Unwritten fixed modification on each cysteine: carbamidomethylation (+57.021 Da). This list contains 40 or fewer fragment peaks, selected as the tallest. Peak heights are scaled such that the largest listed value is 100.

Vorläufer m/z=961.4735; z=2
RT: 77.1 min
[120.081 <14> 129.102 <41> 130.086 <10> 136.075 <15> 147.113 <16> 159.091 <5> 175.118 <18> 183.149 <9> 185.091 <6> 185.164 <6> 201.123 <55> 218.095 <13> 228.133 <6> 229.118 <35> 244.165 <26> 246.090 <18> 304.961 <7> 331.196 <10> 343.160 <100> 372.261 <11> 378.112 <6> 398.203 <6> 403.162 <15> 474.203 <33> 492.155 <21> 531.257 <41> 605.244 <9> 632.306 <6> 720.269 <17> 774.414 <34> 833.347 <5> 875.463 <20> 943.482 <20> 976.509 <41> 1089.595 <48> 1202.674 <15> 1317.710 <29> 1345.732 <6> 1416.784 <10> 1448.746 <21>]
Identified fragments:
mz,ion
147.113,y1
244.165,y2
372.261,y3
774.414,y7
875.463,y8
976.509,y9
1089.595,y10
1202.674,y11
1317.710,y12
1448.746,y13
229.118,b2
343.160,b3
474.203,b4
605.244,b5
720.269,b6
833.347,b7
129.102,y1-H2O
130.086,y1-NH3
201.123,a2
185.091,internal PS
218.095,internal NM-CO
228.133,internal IN
246.090,internal NM
378.112,internal MMD
403.162,internal PSMS
492.155,internal NMMD
531.257,internal PSMSK
Peptide matches:
* DINMMDILTTPSMSKPK (very high, 99%)
Calculated monoisotopic mass: 1920.9359 Da; Precursor error: -1.8 ppm; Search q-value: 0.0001; Organism: Mus musculus; Observed mass: 1920.932 Da

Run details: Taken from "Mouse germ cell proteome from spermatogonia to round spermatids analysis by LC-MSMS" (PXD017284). The sample derives from Mus musculus. The sample: material: male germ cells; fraction: fraction 5. The proteins were cleaved with trypsin. Fragment spectra were generated by HCD and measured on Q Exactive HF.